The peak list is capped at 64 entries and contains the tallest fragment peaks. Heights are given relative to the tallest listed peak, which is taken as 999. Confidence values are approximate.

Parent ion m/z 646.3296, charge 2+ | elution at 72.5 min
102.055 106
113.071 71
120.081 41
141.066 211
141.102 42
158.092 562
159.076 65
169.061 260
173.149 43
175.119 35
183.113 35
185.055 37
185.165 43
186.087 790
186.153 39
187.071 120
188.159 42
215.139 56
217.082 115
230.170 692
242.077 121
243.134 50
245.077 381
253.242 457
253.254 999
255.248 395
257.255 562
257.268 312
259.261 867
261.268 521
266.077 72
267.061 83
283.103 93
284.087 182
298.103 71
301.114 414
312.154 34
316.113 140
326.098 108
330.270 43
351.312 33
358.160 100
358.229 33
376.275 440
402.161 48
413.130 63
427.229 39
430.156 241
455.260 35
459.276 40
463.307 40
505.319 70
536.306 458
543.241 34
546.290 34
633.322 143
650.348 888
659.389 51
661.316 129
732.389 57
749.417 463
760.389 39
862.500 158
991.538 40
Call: NADELVNC(cam)K(tmt) - 0.99
Monoisotopic mass: 1290.6441 Da
Precursor mass error: +0.4 ppm
Intensity explained: 56%
Bond coverage: 7 of 8
Protein: T-complex protein 1 subunit alpha (MGAL_10B085441, A0A8B6DIG2)
Position in protein: 106-114
Protein's organism: Mytilus galloprovincialis
Measured neutral mass: 1290.645 Da
Marked peaks: y1+ = 376.275, y2+ = 536.306, y3+ = 650.348, y4+ = 749.417, y5+ = 862.500, y6+ = 991.538, b2+ = 186.087, b3+ = 301.114, b4+ = 430.156, b5+ = 543.241, y3-NH3+ = 633.322, y4-NH3+ = 732.389, b2-NH3+ = 169.061, b3-H2O+ = 283.103, b3-NH3+ = 284.087, b4-NH3+ = 413.130, a2+ = 158.092, a4+ = 402.161, int(AD-CO) = 159.076, int(AD) = 187.071, int(EL-CO) = 215.139, int(DE-CO) = 217.082, int(EL) = 243.134, int(DE) = 245.077, int(ADE-H2O) = 298.103, int(ADE) = 316.113, int(DEL) = 358.160, imm E = 102.055, intact tag = 230.170

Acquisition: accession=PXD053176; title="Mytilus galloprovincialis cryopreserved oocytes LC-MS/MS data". The material is from Mytilus galloprovincialis. The study tests how two cryoprotectants, dimethyl sulfoxide and ethylene glycol, affect Mediterranean mussel oocytes, either alone with flash freezing or followed by monitored slow freezing, against seawater controls. Oocytes from four females were split into five treatments. The 20 samples were TMT-labelled and pooled, so each run holds a mix of conditions. Conditions of this sample: material: oocytes; multiplexed conditions: seawater control, DMSO 1.5 M, ethylene glycol 1.5 M, each cryoprotectant with flash freezing or monitored slow freezing; fraction: 1. Enzyme: trypsin. Spectra from LTQ Orbitrap Elite.